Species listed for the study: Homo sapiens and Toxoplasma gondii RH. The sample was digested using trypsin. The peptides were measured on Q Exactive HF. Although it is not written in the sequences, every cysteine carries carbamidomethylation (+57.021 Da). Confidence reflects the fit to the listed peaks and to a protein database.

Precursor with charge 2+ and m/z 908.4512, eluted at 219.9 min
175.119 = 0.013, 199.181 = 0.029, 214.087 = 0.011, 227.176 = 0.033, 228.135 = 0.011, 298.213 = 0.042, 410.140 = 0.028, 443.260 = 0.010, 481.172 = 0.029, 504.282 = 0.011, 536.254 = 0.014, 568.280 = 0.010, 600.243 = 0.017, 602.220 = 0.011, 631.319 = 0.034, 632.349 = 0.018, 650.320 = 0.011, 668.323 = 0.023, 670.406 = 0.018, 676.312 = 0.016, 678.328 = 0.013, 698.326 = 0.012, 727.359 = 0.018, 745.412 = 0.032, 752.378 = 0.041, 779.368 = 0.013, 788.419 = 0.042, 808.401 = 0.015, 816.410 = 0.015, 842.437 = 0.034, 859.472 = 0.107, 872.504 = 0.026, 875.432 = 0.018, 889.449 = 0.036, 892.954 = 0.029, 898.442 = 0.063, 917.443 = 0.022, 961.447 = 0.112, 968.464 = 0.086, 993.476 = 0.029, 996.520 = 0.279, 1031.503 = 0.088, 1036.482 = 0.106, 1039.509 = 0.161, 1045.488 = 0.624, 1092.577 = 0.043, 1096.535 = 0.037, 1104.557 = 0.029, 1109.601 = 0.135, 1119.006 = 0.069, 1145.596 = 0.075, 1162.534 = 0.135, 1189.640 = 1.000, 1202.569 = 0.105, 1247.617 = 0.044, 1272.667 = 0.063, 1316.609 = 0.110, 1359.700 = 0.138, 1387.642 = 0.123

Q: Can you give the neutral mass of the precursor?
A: Neutral mass: 1814.888 Da; formula: (m/z − 1.00728) × 2.

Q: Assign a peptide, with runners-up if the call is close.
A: LLAMANYAASLEEYTR
ID confidence: 99%

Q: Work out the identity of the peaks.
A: [(175.12, "y1"), (199.18, "a2"), (227.18, "b2"), (298.21, "b3"), (568.28, "y4"), (968.46, "y8"), (1039.51, "y9"), (1202.57, "y10"), (1316.61, "y11"), (1387.64, "y12")]

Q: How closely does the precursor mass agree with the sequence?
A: A theoretical m/z of 908.4509 puts the error at +0.3 ppm.